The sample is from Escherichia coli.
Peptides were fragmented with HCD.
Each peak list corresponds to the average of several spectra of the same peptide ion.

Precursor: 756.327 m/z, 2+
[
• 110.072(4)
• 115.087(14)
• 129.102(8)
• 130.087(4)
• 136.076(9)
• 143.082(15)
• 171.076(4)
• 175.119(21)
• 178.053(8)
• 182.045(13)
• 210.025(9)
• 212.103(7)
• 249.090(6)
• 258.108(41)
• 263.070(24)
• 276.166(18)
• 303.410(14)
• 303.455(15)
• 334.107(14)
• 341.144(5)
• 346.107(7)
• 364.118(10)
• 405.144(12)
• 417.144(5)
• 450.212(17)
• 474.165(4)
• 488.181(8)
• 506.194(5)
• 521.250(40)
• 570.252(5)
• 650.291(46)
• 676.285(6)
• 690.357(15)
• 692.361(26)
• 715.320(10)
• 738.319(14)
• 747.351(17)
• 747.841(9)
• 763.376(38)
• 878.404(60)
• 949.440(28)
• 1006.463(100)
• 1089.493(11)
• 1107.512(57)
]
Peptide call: AADM(ox)TGADIEAM(carb)TR
Assignment confidence: 99%
PTMs: oxidation on M4 and carbamylation on M12 | Elemental formula: C58H98N18O25S2 | Calculated mass: 1510.6392 Da | Cleavages seen: 12 of 13 | Species: Escherichia coli | Residues the ladder does not order: none
Labelled peaks:
[
• 110.072(4) <?>
• 115.087(14) <a2>
• 129.102(8) <?>
• 130.087(4) <?>
• 136.076(9) <?>
• 143.082(15) <b2>
• 171.076(4) <?>
• 175.119(21) <y1>
• 178.053(8) <?>
• 182.045(13) <?>
• 210.025(9) <?>
• 212.103(7) <?>
• 249.090(6) <internal-M(ox)T>
• 258.108(41) <b3>
• 263.070(24) <internal-DM(ox)>
• 276.166(18) <y2>
• 303.410(14) <?>
• 303.455(15) <?>
• 334.107(14) <internal-ADM(ox)>
• 341.144(5) <b4-CH4SO>
• 346.107(7) <internal-DM(ox)T-H2O>
• 364.118(10) <internal-DM(ox)T>
• 405.144(12) <b4>
• 417.144(5) <?>
• 450.212(17) <y3>
• 474.165(4) <?>
• 488.181(8) <b5-H2O>
• 506.194(5) <b5>
• 521.250(40) <y4>
• 570.252(5) <b7-CH4SO>
• 650.291(46) <y5>
• 676.285(6) <y12-H2O 2+>
• 690.357(15) <?>
• 692.361(26) <?>
• 715.320(10) <?>
• 738.319(14) <?>
• 747.351(17) <?>
• 747.841(9) <?>
• 763.376(38) <y6>
• 878.404(60) <y7>
• 949.440(28) <y8>
• 1006.463(100) <y9>
• 1089.493(11) <y10-H2O>
• 1107.512(57) <y10>
]